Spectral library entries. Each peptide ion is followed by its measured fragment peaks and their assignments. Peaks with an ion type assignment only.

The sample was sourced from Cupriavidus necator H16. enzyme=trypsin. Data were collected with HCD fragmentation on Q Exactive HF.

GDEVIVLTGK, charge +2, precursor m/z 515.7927
72.081 = 25 = imm. V
84.045 = 10 = imm. E-H2O
84.081 = 5 = imm. K-NH3
86.097 = 30 = imm. L/I
102.055 = 45 = imm. E
129.102 = 9 = y(1)-H2O
130.086 = 3 = y(1)-NH3
145.061 = 27 = a(2)
147.113 = 10 = y(1)
155.045 = 3 = b(2)-H2O
173.056 = 88 = b(2)
185.165 = 12 = internal VI-CO
186.124 = 5 = y(2)-H2O
201.124 = 12 = internal EV-CO
204.134 = 30 = y(2)
211.108 = 3 = internal EV-H2O
213.160 = 19 = internal VI
215.139 = 3 = internal LT
217.082 = 4 = internal DE-CO
229.118 = 14 = internal EV
245.077 = 8 = internal DE
274.103 = 8 = a(3)
284.088 = 8 = b(3)-H2O
287.171 = 3 = y(3)-H2O
302.098 = 81 = b(3)
305.182 = 66 = y(3)
312.228 = 6 = internal VIV
315.712 = 3 = y(6)++
324.192 = 6 = internal EVI-H2O
326.244 = 5 = internal IVL
342.202 = 3 = internal EVI
344.145 = 5 = internal DEV
373.172 = 12 = a(4)
383.156 = 7 = b(4)-H2O
400.255 = 6 = y(4)-H2O
401.167 = 23 = b(4)
418.266 = 49 = y(4)
427.291 = 4 = internal IVLT
441.271 = 3 = internal EVIV
499.324 = 4 = y(5)-H2O
506.787 = 4 = p-H2O++
612.409 = 4 = y(6)-H2O
630.418 = 100 = y(6)
729.487 = 33 = y(7)
840.522 = 3 = y(8)-H2O
858.530 = 10 = y(8)
Assignment confidence: secure

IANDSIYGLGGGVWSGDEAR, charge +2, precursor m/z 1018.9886
157.134 = 4 = a(2)
175.119 = 8 = y(1)
185.128 = 8 = b(2)
230.077 = 6 = internal ND
246.156 = 11 = y(2)
298.140 = 6 = internal DSI-H2O
299.099 = 8 = internal NDS-H2O
299.172 = 6 = b(3)
301.114 = 8 = internal AND
316.150 = 3 = internal DSI
317.109 = 5 = internal NDS
375.198 = 15 = y(3)
388.146 = 5 = internal ANDS
414.198 = 11 = b(4)
430.193 = 4 = internal NDSI
473.235 = 4 = a(5)
483.220 = 20 = b(5)-H2O
484.199 = 6 = b(5)-NH3
501.230 = 15 = b(5)
547.247 = 10 = y(5)
586.320 = 5 = a(6)
596.304 = 8 = b(6)-H2O
597.289 = 5 = b(6)-NH3
614.314 = 5 = b(6)
634.279 = 21 = y(6)
816.385 = 4 = b(8)-H2O
817.374 = 5 = b(8)-NH3
820.358 = 29 = y(7)
834.399 = 5 = b(8)
919.419 = 5 = y(8)
930.462 = 3 = b(9)-NH3
976.447 = 13 = y(9)
1010.483 = 3 = p-NH3++
1033.470 = 28 = y(10)
1090.491 = 100 = y(11)
1203.576 = 22 = y(12)
1260.597 = 89 = y(13)
1406.646 = 3 = y(14)-NH3
1423.660 = 95 = y(14)
1536.745 = 12 = y(15)
1623.777 = 9 = y(16)
1738.796 = 4 = y(17)
Assignment confidence: secure

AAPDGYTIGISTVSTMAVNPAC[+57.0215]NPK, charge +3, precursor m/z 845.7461
213.087 = 8 = internal PD
244.166 = 14 = y(2)
341.182 = 6 = y(3)-NH3
343.668 = 12 = y(6)++
358.208 = 10 = y(3)
391.165 = 4 = internal STMA
400.690 = 4 = y(7)++
433.171 = 7 = internal PDGY
443.171 = 12 = internal NPAC[+57.0215]
518.240 = 13 = y(4)
534.219 = 5 = internal PDGYT
575.246 = 16 = b(6)
589.272 = 8 = y(5)
647.303 = 10 = internal PDGYTI
669.304 = 5 = y(6)-NH3
676.291 = 6 = b(7)
686.329 = 100 = y(6)
771.368 = 10 = b(8)-H2O
783.347 = 6 = y(7)-NH3
789.375 = 12 = b(8)
800.372 = 83 = y(7)
899.441 = 48 = y(8)
941.471 = 5 = b(10)-H2O
959.484 = 18 = b(10)
970.477 = 48 = y(9)
1046.517 = 4 = b(11)
1101.518 = 20 = y(10)
1129.555 = 6 = b(12)-H2O
1147.564 = 4 = b(12)
1202.566 = 10 = y(11)
1228.621 = 5 = b(13)-H2O
1246.630 = 6 = b(13)
1289.597 = 21 = y(12)
1416.703 = 7 = b(15)-H2O
Assignment confidence: secure